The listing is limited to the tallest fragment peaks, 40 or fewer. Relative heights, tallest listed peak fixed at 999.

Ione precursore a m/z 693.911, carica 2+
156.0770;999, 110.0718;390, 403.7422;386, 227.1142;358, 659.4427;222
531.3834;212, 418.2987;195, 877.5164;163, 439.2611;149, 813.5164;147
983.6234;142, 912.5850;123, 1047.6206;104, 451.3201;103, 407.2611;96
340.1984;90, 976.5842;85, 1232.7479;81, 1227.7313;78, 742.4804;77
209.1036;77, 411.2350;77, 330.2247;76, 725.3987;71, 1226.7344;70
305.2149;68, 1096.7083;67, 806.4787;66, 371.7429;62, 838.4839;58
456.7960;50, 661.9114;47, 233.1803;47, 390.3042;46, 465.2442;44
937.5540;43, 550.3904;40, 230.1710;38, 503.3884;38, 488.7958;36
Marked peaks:
156.0770  y1
227.1142  y2
340.1984  y3
411.2350  y4
418.2987  b1
531.3834  b2
659.4427  b3
806.4787  b4
877.5164  b5
976.5842  b6
1047.6206  b7
209.1036  y2-18
742.4804  b4-64
813.5164  b5-64
912.5850  b6-64
983.6234  b7-64
1096.7083  b8-64
390.3042  a1
503.3884  a2
661.9114  prec-64^2
110.0718  H immonium
305.2149  whole tag
Potential peptides:
- [+304.2071]-LIQM[+15.9949]AVALAH | 0.99
PTMs: a TMTpro tag on the N-terminus and oxidation on M4
Formula: C56[13C]7H108N14[15N]2O16S
Calculated mass: 1385.8025 Da
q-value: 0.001
Organism: Homo sapiens
Neutral mass: 1385.807 Da
Peptide ends: one end was not made by the enzyme

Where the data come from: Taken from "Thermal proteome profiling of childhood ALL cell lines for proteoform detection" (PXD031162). The specimen is from Homo sapiens. Proteins were proteolysed with trypsin. Acquisition details: instrument Q Exactive HF, fragmentation HCD.